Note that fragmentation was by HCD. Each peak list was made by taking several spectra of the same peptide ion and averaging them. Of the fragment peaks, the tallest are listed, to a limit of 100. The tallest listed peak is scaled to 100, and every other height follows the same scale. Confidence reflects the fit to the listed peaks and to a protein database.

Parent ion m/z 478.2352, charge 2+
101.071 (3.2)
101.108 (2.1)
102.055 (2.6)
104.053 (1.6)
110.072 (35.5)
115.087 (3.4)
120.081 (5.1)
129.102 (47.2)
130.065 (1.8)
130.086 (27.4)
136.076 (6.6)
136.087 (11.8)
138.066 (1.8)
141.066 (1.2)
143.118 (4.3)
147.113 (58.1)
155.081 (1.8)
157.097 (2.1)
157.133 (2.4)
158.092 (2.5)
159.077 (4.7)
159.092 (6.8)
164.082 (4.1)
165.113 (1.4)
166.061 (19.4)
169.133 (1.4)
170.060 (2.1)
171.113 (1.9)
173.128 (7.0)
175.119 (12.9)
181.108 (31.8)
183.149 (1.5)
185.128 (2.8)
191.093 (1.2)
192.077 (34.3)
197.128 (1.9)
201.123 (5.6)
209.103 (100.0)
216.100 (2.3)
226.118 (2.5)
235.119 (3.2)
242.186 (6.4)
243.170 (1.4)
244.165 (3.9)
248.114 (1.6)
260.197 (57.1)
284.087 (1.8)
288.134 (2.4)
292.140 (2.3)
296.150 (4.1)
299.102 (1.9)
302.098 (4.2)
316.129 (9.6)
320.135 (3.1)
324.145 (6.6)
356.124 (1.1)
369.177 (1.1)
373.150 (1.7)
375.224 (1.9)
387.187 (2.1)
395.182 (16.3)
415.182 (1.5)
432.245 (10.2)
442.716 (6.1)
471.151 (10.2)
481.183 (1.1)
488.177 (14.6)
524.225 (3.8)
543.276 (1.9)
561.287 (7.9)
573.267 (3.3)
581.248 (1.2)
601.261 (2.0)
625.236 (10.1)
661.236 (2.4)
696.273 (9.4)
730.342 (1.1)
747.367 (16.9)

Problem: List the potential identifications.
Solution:
1. AHWEGDIK, probability 99%

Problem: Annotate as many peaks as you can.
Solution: 209.103 b2, 147.113 y1, 260.197 y2, 129.102 y1-H2O, 110.072 Imm-H, 181.108 a2, 130.086 y1-NH3, 747.367 y6, 395.182 b3, 488.177 internal WEGD, 432.245 y4, 316.129 internal WE, 696.273 b6, 561.287 y5, 159.092 Imm-W, 324.145 internal HW, 242.186 y2-H2O, 442.716 y7(2+), 302.098 internal EGD, 296.150 internal HW-CO, 524.225 b4, 102.055 Imm-E, 288.134 internal WE-CO, 101.108 Imm-K, 375.224 y3, 543.276 y5-H2O, 284.087 internal EGD-H2O, 373.150 internal WEG, 415.182 internal EGDI, 243.170 y2-NH3, 581.248 b5, 191.093 b2-H2O, 730.342 y6-NH3

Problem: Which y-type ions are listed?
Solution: y1, y2, y3, y4, y5, y6 and y7.

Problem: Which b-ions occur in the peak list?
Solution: b2, b3, b4, b5 and b6.

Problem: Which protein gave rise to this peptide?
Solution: Peroxiredoxin OsmC (osmC, P0C0L2), residues 9 to 16.

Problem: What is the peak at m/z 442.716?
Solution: The ion y7(2+) gives the peak at m/z 442.716; it corresponds to the last 7 residues (HWEGDIK), charge 2+.